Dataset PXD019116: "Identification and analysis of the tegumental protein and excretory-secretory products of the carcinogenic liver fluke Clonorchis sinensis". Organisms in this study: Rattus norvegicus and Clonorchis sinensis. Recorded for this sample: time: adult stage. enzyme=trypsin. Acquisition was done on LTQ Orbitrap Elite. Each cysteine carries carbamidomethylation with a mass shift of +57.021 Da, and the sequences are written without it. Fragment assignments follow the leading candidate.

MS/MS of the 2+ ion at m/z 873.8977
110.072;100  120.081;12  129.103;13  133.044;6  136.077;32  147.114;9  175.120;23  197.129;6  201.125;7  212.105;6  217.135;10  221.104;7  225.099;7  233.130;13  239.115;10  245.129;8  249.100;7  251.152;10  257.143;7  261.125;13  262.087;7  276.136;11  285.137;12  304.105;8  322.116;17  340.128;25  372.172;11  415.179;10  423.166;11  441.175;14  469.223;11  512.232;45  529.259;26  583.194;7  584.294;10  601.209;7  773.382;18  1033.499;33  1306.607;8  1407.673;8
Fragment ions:
175.120 → y1 +R
529.259 → y4 +PPC
773.382 → y6 +PF
1033.499 → y8 +PY
1306.607 → y10 +CL
1407.673 → y11 +T
340.128 → b3 +DSH
441.175 → b4 +T
601.209 → b5 +C
415.179 → y3-NH3
512.232 → y4-NH3
322.116 → b3-H2O
423.166 → b4-H2O
583.194 → b5-H2O
217.135 → internal PF-CO
221.104 → internal HT-H2O
225.099 → internal SH
233.130 → internal PY-CO
239.115 → internal HT
245.129 → internal PF
261.125 → internal PY
262.087 → internal TC
110.072 → H immonium
120.081 → F immonium
133.044 → C(cam) immonium
136.077 → Y immonium
Possible peptides:
1. DSHTCLPYPFPPCR | 0.99
Modifications: only the fixed ones; Chemical formula: C77H111N21O22S2; Theoretical neutral mass: 1745.7654 Da; Explained intensity: 79%; Neutral mass: 1745.781 Da; Order not shown by the fragments: D1-H3, P7-Y8, P9-F10, P11-C13